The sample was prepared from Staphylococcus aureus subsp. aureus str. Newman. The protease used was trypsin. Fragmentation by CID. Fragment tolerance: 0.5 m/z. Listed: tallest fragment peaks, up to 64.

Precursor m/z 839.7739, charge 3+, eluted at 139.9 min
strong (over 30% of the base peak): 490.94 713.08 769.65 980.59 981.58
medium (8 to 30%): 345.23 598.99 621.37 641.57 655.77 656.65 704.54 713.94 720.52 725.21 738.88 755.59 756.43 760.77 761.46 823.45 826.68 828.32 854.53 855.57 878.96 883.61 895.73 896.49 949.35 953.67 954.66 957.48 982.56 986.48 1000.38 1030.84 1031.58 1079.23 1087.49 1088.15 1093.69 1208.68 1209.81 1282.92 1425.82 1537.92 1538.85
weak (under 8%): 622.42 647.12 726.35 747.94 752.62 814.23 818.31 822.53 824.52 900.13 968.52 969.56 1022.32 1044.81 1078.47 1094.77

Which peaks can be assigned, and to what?
  345.23 y3+
  490.94 y8++
  598.99 b10++
  621.37 y5+
  622.42 y5+ M+1
  655.77 b11++
  713.08 b12++
  720.52 y6+
  769.65 b13++
  883.61 y7+
  949.35 b16++
  957.48 y16++
  968.52 b8+
  980.59 y8+
  981.58 y8+ M+1
  1030.84 y17++ or b17++
  1087.49 y18++ or b18++
  1093.69 y9+
  1094.77 y9+ M+1
  1208.68 y10+
  1209.81 y10+ M+1
  1537.92 b13+

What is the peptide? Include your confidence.
* IDDNFHIINNLDLPYVYIPTK	almost certain, 99%